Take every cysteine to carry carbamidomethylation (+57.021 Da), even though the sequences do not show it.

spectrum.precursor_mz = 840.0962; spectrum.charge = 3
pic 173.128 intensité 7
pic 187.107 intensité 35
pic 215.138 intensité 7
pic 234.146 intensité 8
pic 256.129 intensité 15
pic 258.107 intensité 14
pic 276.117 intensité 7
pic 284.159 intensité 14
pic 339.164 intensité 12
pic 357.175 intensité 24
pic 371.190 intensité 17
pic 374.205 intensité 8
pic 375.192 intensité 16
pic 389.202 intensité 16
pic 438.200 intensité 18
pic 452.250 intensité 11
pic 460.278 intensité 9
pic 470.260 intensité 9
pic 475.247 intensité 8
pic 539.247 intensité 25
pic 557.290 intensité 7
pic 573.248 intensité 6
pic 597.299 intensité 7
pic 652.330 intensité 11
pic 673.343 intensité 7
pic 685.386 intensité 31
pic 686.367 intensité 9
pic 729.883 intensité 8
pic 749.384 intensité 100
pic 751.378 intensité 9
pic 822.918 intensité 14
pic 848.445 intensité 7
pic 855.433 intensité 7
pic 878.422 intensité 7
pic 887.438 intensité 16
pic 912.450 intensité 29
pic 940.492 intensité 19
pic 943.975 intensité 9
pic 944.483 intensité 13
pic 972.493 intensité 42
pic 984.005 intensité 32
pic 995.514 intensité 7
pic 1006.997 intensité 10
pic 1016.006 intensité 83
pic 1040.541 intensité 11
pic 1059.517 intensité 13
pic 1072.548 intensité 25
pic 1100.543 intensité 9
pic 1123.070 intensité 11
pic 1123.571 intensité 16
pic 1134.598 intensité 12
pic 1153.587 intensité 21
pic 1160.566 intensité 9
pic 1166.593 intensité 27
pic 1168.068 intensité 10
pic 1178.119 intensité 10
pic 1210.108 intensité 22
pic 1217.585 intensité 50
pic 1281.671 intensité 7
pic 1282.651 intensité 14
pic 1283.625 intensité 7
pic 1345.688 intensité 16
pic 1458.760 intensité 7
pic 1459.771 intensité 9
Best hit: VSSTLSGLEGELKGTFYPLTGM[Oxidation]SK
Probability correct: 99%
Also possible: nothing close
Modifications: oxidation on M22
Molecular formula: C111H180N26O38S
Error: -0.2 ppm
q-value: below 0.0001
Measured neutral mass: 2517.267 Da
Assigned peaks:
187.11	b2+
215.14	int. TL
234.15	y2+
256.13	b3-H2O+
258.11	int. SST-H2O
276.12	int. SST
357.18	b4-H2O+
374.21	y4-CH4SO+
375.19	b4+
389.20	int. SSTL
438.20	y4+
470.26	b5-H2O+
475.25	y5-CH4SO+
539.25	y5+
557.29	b6-H2O+
652.33	y6+
673.34	y12++
685.39	y7-CH4SO+
729.88	y13++
749.38	y7+
822.92	y15++
848.45	y8-CH4SO+
878.42	y16-H2O++
887.44	y16++
912.45	y8+
940.49	y18-CH4SO++
943.98	y17++
944.48	y17++ 13C
972.49	y18++
984.01	y19-CH4SO++
995.51	y9-CH4SO+
1007.00	y19-H2O++
1016.01	y19++
1059.52	y9+
1072.55	y20++
1123.07	y21++
1123.57	y21++ 13C
1153.59	y11-CH4SO+
1160.57	y10+
1166.59	y22++
1210.11	y23++
1217.59	y11+
1345.69	y12+
1458.76	y13+
1459.77	b15+

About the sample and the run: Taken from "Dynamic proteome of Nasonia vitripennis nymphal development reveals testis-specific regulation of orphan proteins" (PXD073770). Derived from Nasonia vitripennis. Protease for the digest: trypsin. The mass spectrometer was Q Exactive HF.